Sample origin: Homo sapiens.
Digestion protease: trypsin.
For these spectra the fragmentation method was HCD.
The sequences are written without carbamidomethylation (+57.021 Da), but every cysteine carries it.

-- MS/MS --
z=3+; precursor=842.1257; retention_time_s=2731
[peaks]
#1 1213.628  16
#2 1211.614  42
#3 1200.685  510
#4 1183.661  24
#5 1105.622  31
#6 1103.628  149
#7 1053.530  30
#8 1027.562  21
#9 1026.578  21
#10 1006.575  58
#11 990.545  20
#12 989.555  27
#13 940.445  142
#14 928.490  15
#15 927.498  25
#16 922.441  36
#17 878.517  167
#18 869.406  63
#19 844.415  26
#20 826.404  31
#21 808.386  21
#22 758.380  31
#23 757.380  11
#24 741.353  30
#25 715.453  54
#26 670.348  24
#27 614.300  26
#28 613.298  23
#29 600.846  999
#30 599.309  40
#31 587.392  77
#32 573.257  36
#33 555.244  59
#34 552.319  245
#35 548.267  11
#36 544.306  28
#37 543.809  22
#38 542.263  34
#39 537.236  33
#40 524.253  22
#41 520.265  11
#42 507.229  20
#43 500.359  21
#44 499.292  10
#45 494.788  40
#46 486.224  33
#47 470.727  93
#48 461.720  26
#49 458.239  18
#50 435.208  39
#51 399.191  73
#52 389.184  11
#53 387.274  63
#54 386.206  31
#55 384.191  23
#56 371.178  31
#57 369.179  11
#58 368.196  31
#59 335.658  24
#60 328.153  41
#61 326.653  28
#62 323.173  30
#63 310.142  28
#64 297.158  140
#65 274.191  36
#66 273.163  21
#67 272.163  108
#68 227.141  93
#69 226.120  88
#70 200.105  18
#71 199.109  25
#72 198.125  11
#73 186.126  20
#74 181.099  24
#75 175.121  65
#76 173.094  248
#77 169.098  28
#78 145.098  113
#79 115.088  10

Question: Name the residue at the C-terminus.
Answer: That is arginine (R).

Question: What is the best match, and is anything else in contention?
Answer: TAVPTEASSPAQALPPQYQSIIVR
ID confidence: almost certain, 99%

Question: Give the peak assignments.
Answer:
175.121: y(1) +R
274.191: y(2) +V
387.274: y(3) +I
500.359: y(4) +I
587.392: y(5) +S
715.453: y(6) +Q
878.517: y(7) +Y
1006.575: y(8) +Q
1103.628: y(9) +P
552.319: y(9)²⁺
1200.685: y(10) +P
600.846: y(10)²⁺
173.094: b(2) +TA
272.163: b(3) +V
599.309: b(6) +PTE
670.348: b(7) +A
757.380: b(8) +S
844.415: b(9) +S
989.555: y(8)-NH3
494.788: y(8)-H2O²⁺
543.809: y(9)-NH3²⁺
1183.661: y(10)-NH3
826.404: b(9)-H2O
145.098: a(2)
169.098: int(PA)
181.099: int(PT-H2O)
198.125: int(PQ-CO)
199.109: int(PT)
200.105: int(AQ)
226.120: int(PQ)
297.158: int(PAQ)
310.142: int(PTE-H2O)
323.173: int(PPQ)
328.153: int(PTE)
368.196: int(PAQA)
384.191: int(SPAQ)
389.184: int(PQY)
399.191: int(PTEA)
486.224: int(PTEAS)
573.257: int(PTEASS)
614.300: int(PPQYQ)
544.306: y(9)-NH3²⁺+i

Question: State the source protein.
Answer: Spermatogenesis-associated protein 46 (SPATA46, Q5T0L3), residues 39 to 62.

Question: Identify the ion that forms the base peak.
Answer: You are looking at y(10)²⁺ at m/z 600.846, which corresponds to the last 10 residues (PPQYQSIIVR), charge 2+.

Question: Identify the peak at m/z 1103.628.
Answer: The ion at m/z 1103.628 is y(9), corresponding to the last 9 residues (PQYQSIIVR), charge 1+.

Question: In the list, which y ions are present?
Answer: y1, y2, y3, y4, y5, y6, y7, y8, y9 and y10.